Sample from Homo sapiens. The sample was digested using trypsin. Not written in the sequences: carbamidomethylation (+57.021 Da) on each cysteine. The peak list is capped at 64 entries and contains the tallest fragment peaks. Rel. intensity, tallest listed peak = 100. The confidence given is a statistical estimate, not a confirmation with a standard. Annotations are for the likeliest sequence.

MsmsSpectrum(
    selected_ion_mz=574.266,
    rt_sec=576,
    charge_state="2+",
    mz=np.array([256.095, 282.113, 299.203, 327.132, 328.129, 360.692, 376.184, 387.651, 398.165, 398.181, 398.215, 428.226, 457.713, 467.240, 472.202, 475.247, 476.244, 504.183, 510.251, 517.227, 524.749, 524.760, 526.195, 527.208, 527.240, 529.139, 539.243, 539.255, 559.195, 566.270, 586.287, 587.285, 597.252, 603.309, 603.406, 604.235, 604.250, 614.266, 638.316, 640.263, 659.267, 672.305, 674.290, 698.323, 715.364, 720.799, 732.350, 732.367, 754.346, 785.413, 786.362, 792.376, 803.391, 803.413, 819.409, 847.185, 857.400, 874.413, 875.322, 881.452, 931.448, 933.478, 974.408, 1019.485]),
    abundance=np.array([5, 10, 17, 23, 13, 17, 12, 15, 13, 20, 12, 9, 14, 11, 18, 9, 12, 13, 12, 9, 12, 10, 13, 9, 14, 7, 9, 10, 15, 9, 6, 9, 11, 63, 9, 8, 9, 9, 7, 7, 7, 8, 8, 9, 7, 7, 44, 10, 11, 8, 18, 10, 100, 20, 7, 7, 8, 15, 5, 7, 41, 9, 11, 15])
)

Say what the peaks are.
376.184 [y3]; 475.247 [y4]; 603.309 [y5]; 732.350 [y6]; 803.391 [y7]; 874.413 [y8]; 931.448 [y9]; 586.287 [y5-NH3]; 786.362 [y7-NH3]; 857.400 [y8-NH3]; 457.713 [y9-NH3++]; 256.095 [b3-H2O]; 327.132 [b4-H2O]; 398.165 [b5-H2O]; 527.208 [b6-H2O]; 754.346 [b8-H2O]; 472.202 [internal EQVD]

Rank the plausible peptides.
ESGAAEQVDNK
How sure: 99%
Also possible: n/a